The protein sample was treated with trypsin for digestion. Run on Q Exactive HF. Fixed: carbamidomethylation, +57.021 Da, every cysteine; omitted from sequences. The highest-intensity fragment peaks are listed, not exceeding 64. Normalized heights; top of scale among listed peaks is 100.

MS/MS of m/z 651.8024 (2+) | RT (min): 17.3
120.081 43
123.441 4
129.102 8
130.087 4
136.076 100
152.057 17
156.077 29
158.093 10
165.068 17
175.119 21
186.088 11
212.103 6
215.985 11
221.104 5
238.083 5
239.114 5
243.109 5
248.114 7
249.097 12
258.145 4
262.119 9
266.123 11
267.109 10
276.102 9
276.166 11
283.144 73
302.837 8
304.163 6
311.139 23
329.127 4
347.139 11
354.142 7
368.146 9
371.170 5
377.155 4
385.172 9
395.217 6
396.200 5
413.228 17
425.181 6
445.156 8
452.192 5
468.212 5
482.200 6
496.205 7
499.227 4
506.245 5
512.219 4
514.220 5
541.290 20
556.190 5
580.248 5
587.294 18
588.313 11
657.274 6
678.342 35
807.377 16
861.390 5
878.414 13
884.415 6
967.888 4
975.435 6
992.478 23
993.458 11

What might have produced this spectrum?
YFNAEHQHTR
Chance of being right: 99%

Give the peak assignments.
immonium F 120.081
immonium Y 136.076
y1-NH3 158.093
y1 175.119
NA internal 186.088
HT-H2O internal 221.104
HT internal 239.114
EH-H2O internal 249.097
FN internal 262.119
HQ internal 266.123
EH internal 267.109
y2 276.166
a2 283.144
b2 311.139
y3-H2O 395.217
y3-NH3 396.200
y3 413.228
b3 425.181
NAEH internal 452.192
b8(2+) 514.220
y4 541.290
y5 678.342
y6 807.377
y7-NH3 861.390
y7 878.414
y8-NH3 975.435
y8 992.478

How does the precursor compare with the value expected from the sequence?
m/z (calc) = 651.8023; error = +0.1 ppm.

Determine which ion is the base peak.
m/z: 136.076 | Ion: immonium Y | Description: the immonium ion of tyrosine

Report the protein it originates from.
Macrodomain Ter protein (matP, B4EVD5, Proteus mirabilis), residues 81 to 90.